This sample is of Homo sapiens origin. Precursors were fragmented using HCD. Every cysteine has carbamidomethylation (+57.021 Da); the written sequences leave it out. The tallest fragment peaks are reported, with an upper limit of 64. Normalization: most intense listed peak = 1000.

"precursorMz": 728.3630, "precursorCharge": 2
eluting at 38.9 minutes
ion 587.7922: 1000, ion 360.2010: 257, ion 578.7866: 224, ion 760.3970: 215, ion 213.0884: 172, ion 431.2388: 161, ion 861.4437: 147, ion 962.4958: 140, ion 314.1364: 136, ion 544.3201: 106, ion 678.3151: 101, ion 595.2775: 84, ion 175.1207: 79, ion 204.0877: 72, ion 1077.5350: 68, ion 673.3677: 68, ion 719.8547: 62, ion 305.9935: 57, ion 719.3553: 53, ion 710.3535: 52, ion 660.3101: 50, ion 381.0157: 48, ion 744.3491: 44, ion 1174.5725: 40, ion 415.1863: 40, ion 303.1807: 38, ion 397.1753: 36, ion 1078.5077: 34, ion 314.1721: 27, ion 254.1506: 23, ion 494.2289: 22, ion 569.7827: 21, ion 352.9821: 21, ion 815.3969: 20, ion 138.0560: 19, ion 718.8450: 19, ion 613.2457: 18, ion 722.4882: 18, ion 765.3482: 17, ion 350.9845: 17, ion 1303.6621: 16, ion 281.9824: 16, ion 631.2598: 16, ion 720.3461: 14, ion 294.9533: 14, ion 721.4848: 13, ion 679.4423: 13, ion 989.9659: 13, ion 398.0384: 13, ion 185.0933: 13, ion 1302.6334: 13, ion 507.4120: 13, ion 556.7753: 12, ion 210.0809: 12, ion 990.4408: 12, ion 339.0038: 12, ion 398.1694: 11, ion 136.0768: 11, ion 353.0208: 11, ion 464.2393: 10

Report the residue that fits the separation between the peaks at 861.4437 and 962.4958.
A gap of 101.0521 fits threonine (T), residue mass 101.0477.

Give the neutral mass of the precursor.
Multiplying (m/z − 1.00728) by 2 gives a neutral mass of 1454.711 Da.

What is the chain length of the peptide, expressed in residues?
The peptide is 14 residues long.

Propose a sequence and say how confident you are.
[-17.0265]-QGIPDTTSELAGQR
Match probability: 99%

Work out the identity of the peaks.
[(175.1207, "y1"), (303.1807, "y2"), (360.2010, "y3"), (431.2388, "y4"), (544.3201, "y5"), (673.3677, "y6"), (760.3970, "y7"), (861.4437, "y8"), (962.4958, "y9"), (1077.5350, "y10"), (1174.5725, "y11"), (587.7922, "y11 2+"), (494.2289, "b5"), (595.2775, "b6"), (578.7866, "y11-H2O 2+"), (678.3151, "b7-H2O"), (765.3482, "b8-H2O"), (1078.5077, "b11-H2O"), (254.1506, "a3"), (719.3553, "prec-H2O 2+"), (719.8547, "prec-NH3 2+"), (185.0933, "internal PD-CO"), (213.0884, "internal PD"), (314.1364, "internal PDT"), (314.1721, "internal ELA"), (415.1863, "internal PDTT"), (631.2598, "internal PDTTSE")]

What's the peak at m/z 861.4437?
The peak at m/z 861.4437 is assigned to y8, which represents the last 8 residues (TSELAGQR), charge 1+.

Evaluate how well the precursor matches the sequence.
By calculation the m/z is 728.3573, which means an error of +7.8 ppm.

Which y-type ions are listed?
y1, y2, y3, y4, y5, y6, y7, y8, y9, y10 and y11.

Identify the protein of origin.
Break repair meiotic recombinase recruitment factor 1 (BRME1, Q0VDD7), residues 500 to 513.